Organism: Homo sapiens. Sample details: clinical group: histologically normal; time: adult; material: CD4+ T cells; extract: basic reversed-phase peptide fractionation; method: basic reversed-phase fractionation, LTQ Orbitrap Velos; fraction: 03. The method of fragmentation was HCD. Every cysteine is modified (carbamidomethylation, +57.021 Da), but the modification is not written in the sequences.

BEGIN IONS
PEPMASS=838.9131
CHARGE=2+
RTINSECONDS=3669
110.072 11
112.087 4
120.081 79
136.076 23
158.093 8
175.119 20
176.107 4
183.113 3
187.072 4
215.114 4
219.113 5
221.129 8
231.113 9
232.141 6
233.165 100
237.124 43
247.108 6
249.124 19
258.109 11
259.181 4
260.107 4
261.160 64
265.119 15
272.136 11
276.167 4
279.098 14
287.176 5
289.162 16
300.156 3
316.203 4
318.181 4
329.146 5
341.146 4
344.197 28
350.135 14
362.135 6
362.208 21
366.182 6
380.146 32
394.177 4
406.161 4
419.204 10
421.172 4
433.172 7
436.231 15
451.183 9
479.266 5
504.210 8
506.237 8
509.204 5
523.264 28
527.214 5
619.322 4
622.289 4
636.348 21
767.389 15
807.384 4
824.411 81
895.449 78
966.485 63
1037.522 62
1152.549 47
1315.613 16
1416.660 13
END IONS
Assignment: LFTYDAAAGMLSFGGR (99%)
PTMs: none
Elemental formula: C76H113N19O22S
Monoisotopic mass: 1675.8028 Da
Precursor error: +5.3 ppm
Share of listed intensity explained: 92%
Backbone bonds with an ion: 14 of 15
Protein: Actin-related protein 2/3 complex subunit 1B (ARPC1B, O15143)
Residues the ladder does not order: L1-F2
Assignments: imm. R-NH3 = 112.087; imm. F = 120.081; imm. Y = 136.076; y1-NH3 = 158.093; y1 = 175.119; internal DA = 187.072; y2-NH3 = 215.114; internal FT-CO = 221.129; internal FT-H2O = 231.113; y2 = 232.141; a2 = 233.165; internal TY-CO = 237.124; internal TY-H2O = 247.108; internal FT = 249.124; internal DAA = 258.109; internal AGM = 260.107; b2 = 261.160; internal TY = 265.119; y3-NH3 = 272.136; internal YD = 279.098; y3 = 289.162; internal DAAA = 329.146; b3-H2O = 344.197; internal YDA = 350.135; internal TYD-H2O = 362.135; b3 = 362.208; internal TYD = 380.146; y4-NH3 = 419.204; internal YDAA = 421.172; y4 = 436.231; internal TYDA = 451.183; y5-NH3 = 506.237; y5 = 523.264; internal FTYD = 527.214; y6-NH3 = 619.322; b5-H2O = 622.289; y6 = 636.348; y7 = 767.389; y8-NH3 = 807.384; y8 = 824.411; y9 = 895.449; y10 = 966.485; y11 = 1037.522; y12 = 1152.549; y13 = 1315.613; y14 = 1416.660